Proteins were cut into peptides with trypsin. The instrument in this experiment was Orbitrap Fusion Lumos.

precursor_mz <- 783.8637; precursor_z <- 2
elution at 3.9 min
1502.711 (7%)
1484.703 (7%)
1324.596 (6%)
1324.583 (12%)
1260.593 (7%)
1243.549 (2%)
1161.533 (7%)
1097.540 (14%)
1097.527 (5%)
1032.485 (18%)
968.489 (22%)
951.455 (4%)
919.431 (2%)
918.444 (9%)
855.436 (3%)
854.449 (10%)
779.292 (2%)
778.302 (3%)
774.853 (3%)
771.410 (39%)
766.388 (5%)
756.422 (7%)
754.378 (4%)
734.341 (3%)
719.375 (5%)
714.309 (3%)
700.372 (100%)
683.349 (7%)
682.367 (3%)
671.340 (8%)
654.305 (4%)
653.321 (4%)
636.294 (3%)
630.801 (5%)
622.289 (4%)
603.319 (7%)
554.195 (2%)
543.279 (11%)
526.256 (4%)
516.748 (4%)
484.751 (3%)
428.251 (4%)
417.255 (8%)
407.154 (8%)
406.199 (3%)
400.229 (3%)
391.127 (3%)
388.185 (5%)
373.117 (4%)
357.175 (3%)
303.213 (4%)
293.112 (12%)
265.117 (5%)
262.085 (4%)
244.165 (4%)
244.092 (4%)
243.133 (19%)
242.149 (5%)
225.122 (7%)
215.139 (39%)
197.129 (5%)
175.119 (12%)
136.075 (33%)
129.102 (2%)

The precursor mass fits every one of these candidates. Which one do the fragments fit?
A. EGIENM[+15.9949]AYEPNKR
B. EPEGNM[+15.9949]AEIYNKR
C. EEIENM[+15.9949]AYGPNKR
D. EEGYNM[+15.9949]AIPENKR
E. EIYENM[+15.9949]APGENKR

E.

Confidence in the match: confident
Peak assignments: imm Y 136.075 | y1+ 175.119 | a2+ 215.139 | b2-H2O+ 225.122 | b2+ 243.133 | internal EN 244.092 | internal NM[+15.9949] 262.085 | internal YE-CO 265.117 | internal YE 293.112 | y2+ 303.213 | internal ENM[+15.9949]-H2O 373.117 | b3-H2O+ 388.185 | internal ENM[+15.9949] 391.127 | y3-NH3+ 400.229 | b3+ 406.199 | internal YEN 407.154 | y3+ 417.255 | y9-CH4SO++ 484.751 | y9++ 516.748 | internal YENM[+15.9949] 554.195 | y5+ 603.319 | y6-H2O+ 682.367 | y6-NH3+ 683.349 | y6+ 700.372 | y7-NH3+ 754.378 | y7+ 771.410 | precursor-H2O++ 774.853 | b6-H2O+ 778.302 | b6-NH3+ 779.292 | y8-CH4SO+ 854.449 | y8+ 918.444 | y9-CH4SO+ 968.489 | y9+ 1032.485 | y10-CH4SO+ 1097.527 | y10+ 1161.533 | y11-CH4SO+ 1260.593 | y11+ 1324.596